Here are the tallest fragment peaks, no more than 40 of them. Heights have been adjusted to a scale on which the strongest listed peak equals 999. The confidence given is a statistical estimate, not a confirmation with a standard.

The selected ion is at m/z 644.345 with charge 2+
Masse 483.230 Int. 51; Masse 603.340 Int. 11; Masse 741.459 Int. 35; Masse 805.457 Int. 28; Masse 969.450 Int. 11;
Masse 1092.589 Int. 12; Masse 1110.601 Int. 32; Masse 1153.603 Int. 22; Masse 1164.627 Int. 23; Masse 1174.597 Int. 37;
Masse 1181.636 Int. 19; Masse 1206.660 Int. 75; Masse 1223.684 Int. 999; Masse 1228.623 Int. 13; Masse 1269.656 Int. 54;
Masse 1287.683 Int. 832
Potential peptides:
1) RPNDSRM[Oxidation]LVAL 60%
Measured neutral mass: 1286.675 Da
Identified fragments:
Masse 483.230 Int. 51 <b4>; Masse 603.340 Int. 11 <?>; Masse 741.459 Int. 35 <y7-CH4SO>; Masse 805.457 Int. 28 <y7>; Masse 969.450 Int. 11 <b8-NH3>;
Masse 1092.589 Int. 12 <b10-CH4SO>; Masse 1110.601 Int. 32 <?>; Masse 1153.603 Int. 22 <?>; Masse 1164.627 Int. 23 <?>; Masse 1174.597 Int. 37 <?>;
Masse 1181.636 Int. 19 <?>; Masse 1206.660 Int. 75 <?>; Masse 1223.684 Int. 999 <?>; Masse 1228.623 Int. 13 <?>; Masse 1269.656 Int. 54 <?>;
Masse 1287.683 Int. 832 <p>

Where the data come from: Species of origin: Homo sapiens. The spectra come from peptides that were not subjected to protease digestion. Tandem mass spectra were obtained on Q Exactive.